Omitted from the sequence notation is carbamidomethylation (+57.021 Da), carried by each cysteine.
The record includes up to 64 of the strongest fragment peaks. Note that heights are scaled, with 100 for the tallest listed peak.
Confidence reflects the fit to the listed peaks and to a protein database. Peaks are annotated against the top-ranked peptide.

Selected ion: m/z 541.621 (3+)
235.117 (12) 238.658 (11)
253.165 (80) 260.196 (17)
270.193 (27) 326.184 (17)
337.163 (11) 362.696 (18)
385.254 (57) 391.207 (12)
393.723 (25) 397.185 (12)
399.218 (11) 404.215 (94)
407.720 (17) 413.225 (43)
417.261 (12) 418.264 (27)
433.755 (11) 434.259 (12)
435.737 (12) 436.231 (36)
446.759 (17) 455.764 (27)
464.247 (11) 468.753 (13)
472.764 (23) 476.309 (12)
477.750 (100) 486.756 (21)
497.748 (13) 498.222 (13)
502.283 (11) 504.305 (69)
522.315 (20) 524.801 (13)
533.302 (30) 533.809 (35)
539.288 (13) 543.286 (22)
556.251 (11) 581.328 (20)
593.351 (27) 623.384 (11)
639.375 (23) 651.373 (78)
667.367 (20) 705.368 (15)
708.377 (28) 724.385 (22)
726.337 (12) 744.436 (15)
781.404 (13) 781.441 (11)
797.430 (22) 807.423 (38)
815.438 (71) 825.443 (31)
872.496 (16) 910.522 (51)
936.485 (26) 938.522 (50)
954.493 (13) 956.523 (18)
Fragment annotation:
y2-18: 270.193
y3: 385.254
y8^2: 468.753
y4-18: 504.305
y4: 522.315
y5: 593.351
y6: 708.377
y8: 936.485
Best match: TLTNEKEVDAHPLR (prob. 35%); else TLTNEKEVDAHPIR (prob. 35%); else none of these (prob. 30%)
I/L variants: identical fragment masses.

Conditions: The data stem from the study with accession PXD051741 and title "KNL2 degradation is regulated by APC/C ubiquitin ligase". Species: Arabidopsis thaliana. Conditions of this sample: extract: IgG bead affinity purification, in-gel tryptic digest. Proteolysis: trypsin. Recorded on maXis.